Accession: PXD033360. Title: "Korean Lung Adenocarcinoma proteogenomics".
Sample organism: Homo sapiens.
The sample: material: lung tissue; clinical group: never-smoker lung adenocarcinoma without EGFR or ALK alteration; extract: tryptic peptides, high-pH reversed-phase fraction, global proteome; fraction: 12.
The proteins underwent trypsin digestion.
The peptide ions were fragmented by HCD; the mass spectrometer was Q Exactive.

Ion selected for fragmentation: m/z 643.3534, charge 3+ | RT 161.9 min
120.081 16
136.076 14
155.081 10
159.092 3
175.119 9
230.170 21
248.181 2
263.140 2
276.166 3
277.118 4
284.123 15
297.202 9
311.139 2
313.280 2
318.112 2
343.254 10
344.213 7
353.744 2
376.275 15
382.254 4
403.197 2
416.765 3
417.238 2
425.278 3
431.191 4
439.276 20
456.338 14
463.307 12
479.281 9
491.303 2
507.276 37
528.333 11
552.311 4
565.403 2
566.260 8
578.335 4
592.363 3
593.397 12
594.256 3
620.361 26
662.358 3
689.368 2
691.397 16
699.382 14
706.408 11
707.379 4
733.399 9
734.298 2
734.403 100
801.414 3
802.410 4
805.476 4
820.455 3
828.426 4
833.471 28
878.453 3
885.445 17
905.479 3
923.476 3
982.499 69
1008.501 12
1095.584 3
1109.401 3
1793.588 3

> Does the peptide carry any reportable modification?
Yes. Present: a TMT 6/10/11-plex tag on the N-terminus.

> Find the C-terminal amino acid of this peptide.
R, arginine.

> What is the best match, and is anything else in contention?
{"[TMT6plex]-NYLNVLPGEFYITR": "99%"}

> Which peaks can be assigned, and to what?
175.119  y1
276.166  y2
552.311  y4
699.382  y5
828.426  y6
885.445  y7
982.499  y8
1095.584  y9
344.213  b1
507.276  b2
620.361  b3
734.403  b4
833.471  b5
479.281  a2
592.363  a3
706.408  a4
805.476  a5
155.081  internal PG
277.118  internal EF
284.123  internal PGE
311.139  internal FY
431.191  internal PGEF
594.256  internal PGEFY
120.081  imm F
136.076  imm Y
230.170  cleaved tag

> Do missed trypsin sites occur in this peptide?
Count: 0.

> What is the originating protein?
Ferry endosomal RAB5 effector complex subunit 3 (FERRY3, Q9NQ89), residues 406 to 419.